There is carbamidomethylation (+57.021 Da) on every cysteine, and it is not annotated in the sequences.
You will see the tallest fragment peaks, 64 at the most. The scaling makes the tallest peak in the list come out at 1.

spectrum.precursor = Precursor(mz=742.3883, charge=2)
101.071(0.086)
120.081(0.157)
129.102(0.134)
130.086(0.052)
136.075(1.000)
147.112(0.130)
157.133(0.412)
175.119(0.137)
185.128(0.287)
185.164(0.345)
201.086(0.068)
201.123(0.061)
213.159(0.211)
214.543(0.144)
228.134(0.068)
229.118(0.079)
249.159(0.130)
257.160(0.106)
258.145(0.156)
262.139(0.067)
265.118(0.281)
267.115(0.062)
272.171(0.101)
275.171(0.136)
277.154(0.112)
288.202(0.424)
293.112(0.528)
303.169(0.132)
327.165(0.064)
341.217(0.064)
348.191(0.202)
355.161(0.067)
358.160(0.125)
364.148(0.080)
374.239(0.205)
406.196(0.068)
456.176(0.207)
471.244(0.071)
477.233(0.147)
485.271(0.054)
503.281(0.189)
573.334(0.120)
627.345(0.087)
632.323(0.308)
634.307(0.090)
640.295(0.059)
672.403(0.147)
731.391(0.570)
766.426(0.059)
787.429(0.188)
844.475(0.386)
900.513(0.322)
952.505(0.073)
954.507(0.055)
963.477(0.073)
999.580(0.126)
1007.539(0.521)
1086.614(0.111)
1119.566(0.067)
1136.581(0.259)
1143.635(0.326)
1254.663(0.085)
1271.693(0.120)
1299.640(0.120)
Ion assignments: 101.071: imm. Q; 129.102: y1-18; 130.086: y1-17; 136.075: imm. Y; 147.112: y1; 157.133: a2; 185.128: b2; 185.164: int IV-28; 201.123: int VE-28; 213.159: int IV; 228.134: int VQ; 229.118: int VE; 249.159: int LY-28; 257.160: y2-18; 258.145: y2-17; 265.118: int YE-28; 275.171: y2; 277.154: int LY; 293.112: int YE; 348.191: b3; 358.160: int VEE; 374.239: y3; 406.196: int LYE; 456.176: int YEY; 471.244: int IVEE; 477.233: b4; 485.271: y4-18; 503.281: y4; 632.323: y5; 640.295: b5; 731.391: y6; 844.475: y7; 963.477: b8-18; 1007.539: y8; 1136.581: y9; 1299.640: y10
Peptide call: ALYEYIVEEVQK
Est. probability: 99%
Next best: none found
Molecular formula: C69H106N14O22
Monoisotopic mass: 1482.7606 Da
Matched intensity: 69%
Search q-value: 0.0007
Precursor neutral mass: 1482.762 Da
Residues the ladder does not order: A1-L2

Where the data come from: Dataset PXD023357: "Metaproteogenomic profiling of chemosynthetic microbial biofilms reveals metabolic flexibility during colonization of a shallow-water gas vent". Sample conditions: organism: microbial mat metagenome (Epsilon- and Gammaproteobacteria); material: filamentous microbial biofilm; setting: shallow-water marine gas vent, about 3 m depth; extract: total protein, Laemmli buffer and urea, in-gel trypsin digest; method: label-free nanoLC-MS/MS, C18, Q Exactive HF, data-dependent acquisition. The proteins were cleaved with trypsin.